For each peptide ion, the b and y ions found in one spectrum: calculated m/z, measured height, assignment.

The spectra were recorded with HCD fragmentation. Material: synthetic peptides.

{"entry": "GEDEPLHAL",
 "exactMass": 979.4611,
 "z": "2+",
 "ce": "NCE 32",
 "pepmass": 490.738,
 "mz": [132.10,187.07,203.14,275.67,302.10,340.19,340.20,431.14,453.28,550.33,679.38,794.40],
 "rel_int": [7,85,5,15,48,90,90,4,12,100,12,50],
 "ion": ["y1","b2","y2","y5^2+","b3","y6^2+","y3","b4","y4","y5","y6","y7"]}

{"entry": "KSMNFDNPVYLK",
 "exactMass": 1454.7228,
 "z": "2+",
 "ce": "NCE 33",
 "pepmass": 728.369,
 "mz": [147.11,216.13,260.20,347.17,419.18,423.26,461.22,467.71,608.29,619.38,723.31,733.42,837.36,848.45,934.41,995.52,1033.48,1109.56,1196.54,1240.60,1309.62,1327.64],
 "rel_int": [55,8,43,8,14,48,5,10,8,31,21,15,100,13,4,12,29,11,13,5,4,14],
 "ion": ["y1","b2","y2","b3","b7^2+","y3","b4","b8^2+","b5","y5","b6","y6","b7","y7","b8","y8","b9","y9","b10","y10","b11","y11"]}

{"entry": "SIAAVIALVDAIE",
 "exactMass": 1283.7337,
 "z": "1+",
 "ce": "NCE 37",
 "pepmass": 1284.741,
 "mz": [201.12,272.16,343.20,442.27,555.35,626.39],
 "rel_int": [43,94,100,55,14,21],
 "ion": ["b2","b3","b4","b5","b6","b7"]}

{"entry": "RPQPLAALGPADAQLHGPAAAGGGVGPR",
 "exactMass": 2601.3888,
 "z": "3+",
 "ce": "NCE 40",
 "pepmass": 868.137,
 "mz": [175.12,243.15,254.16,272.17,329.19,332.20,367.72,382.22,424.26,452.77,455.25,479.27,485.28,501.30,542.30,552.29,592.36,594.33,599.33,629.85,663.39,670.36,708.38,734.43,741.40,812.44,818.95,847.51,904.54,909.49,931.51,966.51,1072.63,1103.57,1187.65,1216.65,1258.69,1344.71,1386.75,1499.83],
 "rel_int": [7,1,5,3,5,2,2,4,3,6,3,2,3,2,4,14,4,7,11,2,10,14,1,24,12,8,2,31,43,56,4,100,4,30,34,7,11,3,9,9],
 "ion": ["y1","y5^2+","b2","y2","y3","b6^2+","b7^2+","b3","b8^2+","b9^2+","y11^2+","b4","y5","b10^2+","y6","y13^2+","b5","b12^2+","y7","b13^2+","b6","y8","y16^2+","b7","y9","y10","b16^2+","b8","b9","y11","b19^2+","y12","b11","y13","b12","y14","b13","y15","b14","b15"]}

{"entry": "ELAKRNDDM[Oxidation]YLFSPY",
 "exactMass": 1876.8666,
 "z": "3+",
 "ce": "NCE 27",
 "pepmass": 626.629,
 "mz": [182.08,243.13,279.13,314.17,366.17,414.22,442.27,471.74,545.25,626.32,626.78,683.33,756.86,782.86,800.38,827.44,942.46,1089.50,1252.56,1365.65],
 "rel_int": [5,4,100,1,10,1,1,1,3,5,9,11,6,2,13,1,1,1,1,1],
 "ion": ["y1","b2","y2","b3","y3","b7^2+","b4","b8^2+","b9^2+","y5","b10^2+","b11^2+","b12^2+","y12^2+","b13^2+","b7","b8","b9","b10","b11"]}

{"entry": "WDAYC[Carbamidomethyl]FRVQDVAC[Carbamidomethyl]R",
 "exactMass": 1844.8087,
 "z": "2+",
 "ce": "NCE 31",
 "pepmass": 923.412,
 "mz": [175.12,302.11,335.15,373.15,406.19,502.26,505.26,536.21,575.79,620.28,655.81,671.29,748.34,772.86,830.37,847.41,999.41,1226.54,1341.57,1440.64,1511.67,1671.70],
 "rel_int": [11,3,2,5,3,1,46,1,2,3,1,1,4,100,1,4,1,2,21,1,2,2],
 "ion": ["y1","b2","y2","b3","y3","y8^2+","y4","b4","y9^2+","y5","y10^2+","b10^2+","y6","y12^2+","y13^2+","y7","b7","b9","b10","b11","b12","b13"]}

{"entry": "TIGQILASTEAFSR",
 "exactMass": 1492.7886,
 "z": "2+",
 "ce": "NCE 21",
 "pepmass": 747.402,
 "mz": [175.12,215.14,262.15,272.16,400.22,409.22,480.26,491.25,513.30,547.80,611.82,626.39,640.34,696.88,697.42,710.35,784.46,797.38,868.42,885.50,981.50,1014.55,1085.58,1094.58,1222.64,1232.65,1279.66,1319.68],
 "rel_int": [4,41,16,4,42,13,14,1,54,4,7,28,32,3,18,23,5,66,87,2,100,3,3,37,3,3,37,1],
 "ion": ["y1","b2","y2","b3","b4","y3","y4","y9^2+","b5","y10^2+","y11^2+","b6","y12^2+","y13^2+","b7","y6","b8","y7","y8","b9","y9","b10","b11","y10","y11","b12","y12","b13"]}

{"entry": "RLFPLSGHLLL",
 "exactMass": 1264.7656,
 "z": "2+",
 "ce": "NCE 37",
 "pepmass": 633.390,
 "mz": [132.10,245.19,270.19,314.20,417.26,454.76,495.33,511.30,514.31,567.84,627.40,714.43,771.45,849.52,908.51,1021.59],
 "rel_int": [1,3,1,1,7,74,1,14,1,2,7,10,100,1,26,2],
 "ion": ["y1","y2","b2","b5^2+","b3","b8^2+","y4","b9^2+","b4","b10^2+","b5","b6","b7","y8","b8","b9"]}

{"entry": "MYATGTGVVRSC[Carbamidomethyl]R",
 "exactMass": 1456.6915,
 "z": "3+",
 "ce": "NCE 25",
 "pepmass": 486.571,
 "mz": [175.12,295.11,366.15,417.22,422.18,467.20,467.75,496.26,546.78,578.28,582.30,663.83,833.44],
 "rel_int": [1,9,3,1,1,1,1,9,23,1,100,38,1],
 "ion": ["y1","b2","b3","y7^2+","y3","b4","y8^2+","y9^2+","y10^2+","y4","y11^2+","y12^2+","y7"]}

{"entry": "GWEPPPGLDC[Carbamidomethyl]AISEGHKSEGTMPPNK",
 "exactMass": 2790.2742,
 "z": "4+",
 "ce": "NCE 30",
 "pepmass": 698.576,
 "mz": [147.11,244.11,261.16,358.21,373.15,455.26,613.30,640.30,641.81,664.31,706.34,742.35,744.37,749.85,774.70,806.39,807.05,873.41,921.93,960.45,979.44,1113.02,1161.55],
 "rel_int": [9,100,4,4,9,44,4,3,10,4,5,33,5,31,58,13,56,5,5,15,5,14,5],
 "ion": ["y1","b2","y2","y3","b3","y4","y11^2+","b18^3+","y12^2+","b6","y13^2+","y21^3+","y7","y14^2+","y22^3+","y15^2+","y23^3+","y8","y17^2+","y9","y18^2+","y21^2+","y22^2+"]}

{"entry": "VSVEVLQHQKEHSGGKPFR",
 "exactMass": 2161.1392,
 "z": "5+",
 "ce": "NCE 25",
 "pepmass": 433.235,
 "mz": [175.12,183.12,187.11,202.12,210.12,295.83,322.19,331.19,338.84,374.71,381.54,415.22,419.24,424.23,443.24,469.91,501.26,507.76,512.60,520.27,539.28,550.29,571.81,583.32,604.36,614.33,626.33,635.84,659.35,661.38,704.37,748.41,768.39,824.94],
 "rel_int": [1,1,24,1,3,1,1,1,1,3,1,2,6,1,3,7,2,2,4,1,1,23,2,47,1,2,100,2,2,2,4,2,1,1],
 "ion": ["y1","y4^3+","b2","y5^3+","y3^2+","y8^3+","y2","y6^2+","y9^3+","y7^2+","y10^3+","b4","y3","y11^3+","y8^2+","y12^3+","b13^3+","y9^2+","y13^3+","b14^3+","b15^3+","y14^3+","y10^2+","y15^3+","y5","b17^3+","y16^3+","y11^2+","y17^3+","y6","y12^2+","y7","y13^2+","y14^2+"]}